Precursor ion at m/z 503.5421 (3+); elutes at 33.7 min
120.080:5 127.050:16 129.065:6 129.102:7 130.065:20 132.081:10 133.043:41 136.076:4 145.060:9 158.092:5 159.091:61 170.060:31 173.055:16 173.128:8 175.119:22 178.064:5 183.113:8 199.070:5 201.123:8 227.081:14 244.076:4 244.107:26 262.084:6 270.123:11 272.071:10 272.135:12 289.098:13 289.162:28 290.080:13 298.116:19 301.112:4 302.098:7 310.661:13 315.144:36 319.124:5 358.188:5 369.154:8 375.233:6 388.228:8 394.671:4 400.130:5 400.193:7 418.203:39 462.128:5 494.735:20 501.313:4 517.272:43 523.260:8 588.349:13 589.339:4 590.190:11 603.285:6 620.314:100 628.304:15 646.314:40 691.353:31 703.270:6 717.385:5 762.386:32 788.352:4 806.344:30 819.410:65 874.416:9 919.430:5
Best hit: GDEC(cam)QLC(cam)EVENR
Posterior probability: 99%
Modifications: carbamidomethylation on C4 and carbamidomethylation on C7
Elemental formula: C57H93N19O25S2
Calculated monoisotopic mass: 1507.6031 Da
Error: +0.9 ppm
Bond coverage: 10 of 11
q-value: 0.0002
From protein: Attractin (ATRN, O75882)
Measured neutral mass: 1507.604 Da
Residues the ladder does not order: G1-D2
Ion assignments:
175.119 y1 +R
289.162 y2 +N
418.203 y3 +E
517.272 y4 +V
646.314 y5 +E
806.344 y6 +C(cam)
919.430 y7 +L
173.055 b2 +GD
302.098 b3 +E
462.128 b4 +C(cam)
590.190 b5 +Q
703.270 b6 +L
158.092 y1-17
272.135 y2-17
400.193 y3-18
628.304 y5-18
315.144 y5-17(2+)
394.671 y6-18(2+)
145.060 a2
133.043 C(cam) immonium

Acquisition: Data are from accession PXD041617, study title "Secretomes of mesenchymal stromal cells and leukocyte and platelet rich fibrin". Sample source (organism): Homo sapiens. The sample: material: L-PRF conditioned medium; extract: conditioned medium, 3 kDa ultrafiltration. The proteins were cleaved with trypsin. Run on LTQ Orbitrap Elite, fragmented with HCD.